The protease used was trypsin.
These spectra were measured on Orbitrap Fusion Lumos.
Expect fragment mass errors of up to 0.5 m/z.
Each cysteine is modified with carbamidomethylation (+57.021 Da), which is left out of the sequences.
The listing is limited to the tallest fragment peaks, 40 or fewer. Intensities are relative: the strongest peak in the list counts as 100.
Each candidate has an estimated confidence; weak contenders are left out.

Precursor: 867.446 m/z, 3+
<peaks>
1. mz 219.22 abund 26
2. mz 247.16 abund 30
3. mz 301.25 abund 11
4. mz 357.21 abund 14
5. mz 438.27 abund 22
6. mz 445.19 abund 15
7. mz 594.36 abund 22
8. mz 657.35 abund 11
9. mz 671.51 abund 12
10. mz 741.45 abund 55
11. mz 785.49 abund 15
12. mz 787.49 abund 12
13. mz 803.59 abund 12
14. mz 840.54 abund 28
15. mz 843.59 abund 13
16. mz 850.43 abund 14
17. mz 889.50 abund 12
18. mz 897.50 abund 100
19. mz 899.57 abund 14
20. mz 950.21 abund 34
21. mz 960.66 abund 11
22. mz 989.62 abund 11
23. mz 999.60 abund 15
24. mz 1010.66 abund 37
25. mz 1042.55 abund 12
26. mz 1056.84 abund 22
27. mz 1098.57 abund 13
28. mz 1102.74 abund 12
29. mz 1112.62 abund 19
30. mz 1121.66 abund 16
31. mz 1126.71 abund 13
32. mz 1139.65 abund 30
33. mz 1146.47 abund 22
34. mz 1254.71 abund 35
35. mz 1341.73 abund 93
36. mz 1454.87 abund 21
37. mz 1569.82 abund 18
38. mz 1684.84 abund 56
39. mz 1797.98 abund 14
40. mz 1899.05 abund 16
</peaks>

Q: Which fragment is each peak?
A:
| m/z | ion |
|---|---|
| 301.25 | y3 |
| 438.27 | y4 |
| 594.36 | y6 |
| 741.45 | y7 |
| 840.54 | y8 |
| 897.50 | y9 |
| 1010.66 | y10 |
| 1139.65 | y11 |
| 1254.71 | y12 |
| 1341.73 | y13 |
| 671.51 | y13 2+ |
| 1454.87 | y14 |
| 1569.82 | y15 |
| 1684.84 | y16 |
| 1797.98 | y17 |
| 1899.05 | y18 |
| 950.21 | y18 2+ |
| 999.60 | y19 2+ |
| 1056.84 | y20 2+ |
| 247.16 | b2 |
| 803.59 | b7 |
| 1146.47 | b10 |
| 219.22 | a2 |
| 785.49 | b7-H2O or y15 2+ |
| 899.57 | y17 2+ or b8-NH3 |

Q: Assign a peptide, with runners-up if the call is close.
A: VFIQDVTIDDISDELGVFGVHGPK
Confidence: confident, 99%
Next best: none

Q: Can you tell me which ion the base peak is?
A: At m/z 897.50: y9, corresponding to the last 9 residues (GVFGVHGPK), charge 1+.

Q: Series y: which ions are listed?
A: y3, y4, y6, y7, y8, y9, y10, y11, y12, y13, y14, y15, y16, y17, y18, y19 and y20.